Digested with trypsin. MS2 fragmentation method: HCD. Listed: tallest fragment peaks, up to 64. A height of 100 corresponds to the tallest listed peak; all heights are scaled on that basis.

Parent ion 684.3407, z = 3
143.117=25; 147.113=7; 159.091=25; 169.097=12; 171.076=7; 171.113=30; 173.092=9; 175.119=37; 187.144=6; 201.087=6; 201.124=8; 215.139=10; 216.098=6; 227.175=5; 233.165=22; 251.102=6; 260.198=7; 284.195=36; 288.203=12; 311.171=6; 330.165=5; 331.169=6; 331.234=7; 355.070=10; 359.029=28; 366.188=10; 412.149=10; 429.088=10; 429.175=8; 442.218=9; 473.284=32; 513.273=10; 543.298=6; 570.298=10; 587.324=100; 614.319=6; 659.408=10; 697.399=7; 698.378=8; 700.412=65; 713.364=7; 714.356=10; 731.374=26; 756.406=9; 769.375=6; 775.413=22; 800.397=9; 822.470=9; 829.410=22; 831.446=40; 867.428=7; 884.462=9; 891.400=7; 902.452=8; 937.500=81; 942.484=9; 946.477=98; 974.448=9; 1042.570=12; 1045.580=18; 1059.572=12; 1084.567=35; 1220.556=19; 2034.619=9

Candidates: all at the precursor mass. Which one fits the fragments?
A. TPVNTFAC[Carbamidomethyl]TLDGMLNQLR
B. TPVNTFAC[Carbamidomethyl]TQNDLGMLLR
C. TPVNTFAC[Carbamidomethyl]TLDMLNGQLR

Candidate C, TPVNTFAC[Carbamidomethyl]TLDMLNGQLR.

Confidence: 98%
Ions assigned: 175.12 (y1) | 288.20 (y2) | 473.28 (y4) | 587.32 (y5) | 700.41 (y6) | 831.45 (y7) | 946.48 (y8) | 1059.57 (y9) | 513.27 (b5) | 731.37 (b7) | 891.40 (b8) | 1220.56 (b11) | 570.30 (y5-NH3) | 713.36 (b7-H2O) | 714.36 (b7-NH3) | 974.45 (b9-H2O) | 171.11 (a2) | 187.14 (int. TL-CO) | 215.14 (int. TL) | 216.10 (int. NT) | 311.17 (int. PVN) | 330.17 (int. TLD)